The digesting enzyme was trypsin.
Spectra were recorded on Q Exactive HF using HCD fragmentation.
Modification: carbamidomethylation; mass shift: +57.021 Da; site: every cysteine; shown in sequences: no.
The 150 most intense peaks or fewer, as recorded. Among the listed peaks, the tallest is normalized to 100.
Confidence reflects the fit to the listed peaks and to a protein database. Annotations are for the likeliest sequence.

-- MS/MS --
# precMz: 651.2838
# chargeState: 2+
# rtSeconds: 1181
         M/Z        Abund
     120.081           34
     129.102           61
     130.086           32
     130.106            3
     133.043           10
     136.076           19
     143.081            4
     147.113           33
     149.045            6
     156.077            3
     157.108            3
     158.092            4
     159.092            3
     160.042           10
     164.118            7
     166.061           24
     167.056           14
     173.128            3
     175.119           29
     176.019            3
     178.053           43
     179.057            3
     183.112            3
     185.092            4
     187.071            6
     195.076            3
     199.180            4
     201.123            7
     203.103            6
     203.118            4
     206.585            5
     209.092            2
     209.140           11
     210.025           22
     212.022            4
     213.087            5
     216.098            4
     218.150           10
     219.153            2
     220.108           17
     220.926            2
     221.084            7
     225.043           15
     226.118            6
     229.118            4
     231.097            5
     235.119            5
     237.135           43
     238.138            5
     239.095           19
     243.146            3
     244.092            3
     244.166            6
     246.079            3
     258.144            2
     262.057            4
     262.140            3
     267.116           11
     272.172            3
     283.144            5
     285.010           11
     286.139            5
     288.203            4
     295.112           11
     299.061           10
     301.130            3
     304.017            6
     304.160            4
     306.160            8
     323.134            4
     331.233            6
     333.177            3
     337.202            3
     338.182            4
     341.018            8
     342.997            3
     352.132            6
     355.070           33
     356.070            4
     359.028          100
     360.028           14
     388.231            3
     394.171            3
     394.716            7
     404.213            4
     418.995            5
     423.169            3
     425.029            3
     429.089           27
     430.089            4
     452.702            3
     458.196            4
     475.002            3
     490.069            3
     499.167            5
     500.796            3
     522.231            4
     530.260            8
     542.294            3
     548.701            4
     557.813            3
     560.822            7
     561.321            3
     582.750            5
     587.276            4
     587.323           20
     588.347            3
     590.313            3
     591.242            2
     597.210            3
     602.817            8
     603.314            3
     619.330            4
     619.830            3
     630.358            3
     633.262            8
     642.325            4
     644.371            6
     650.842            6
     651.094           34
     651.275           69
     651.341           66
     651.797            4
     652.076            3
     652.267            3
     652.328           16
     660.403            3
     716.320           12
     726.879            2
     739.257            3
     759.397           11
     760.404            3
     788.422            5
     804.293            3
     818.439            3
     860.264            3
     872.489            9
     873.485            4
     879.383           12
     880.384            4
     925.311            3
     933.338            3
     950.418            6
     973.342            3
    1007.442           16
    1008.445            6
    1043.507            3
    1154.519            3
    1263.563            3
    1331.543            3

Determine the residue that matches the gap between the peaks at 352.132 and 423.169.
Delta = 71.037; match: alanine (A) (residue mass 71.037).

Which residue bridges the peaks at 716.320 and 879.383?
The step is 163.063; tyrosine (Y) has residue mass 163.063 and matches it.

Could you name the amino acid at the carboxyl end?
R = arginine.

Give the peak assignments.
precursor++ 651.28; F immonium 120.08; y1 175.12; Y immonium 136.08; y9 1007.44; y7 879.38; y6 716.32; b2 295.11; a2 267.12; y4 530.26; b3 352.13; y9 M+1 1008.45; y8 950.42; y7 M+1 880.38; y2 304.16; y1-NH3 158.09; b5-CH4SO 522.23; y1-H2O 157.11; b4 423.17; y10 1154.52

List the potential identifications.
M[+15.9949]FGAYGEPEER, 90%

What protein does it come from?
Transducin-like enhancer protein 7 (TLE7, A0A1W2PR48), residues 12 to 22.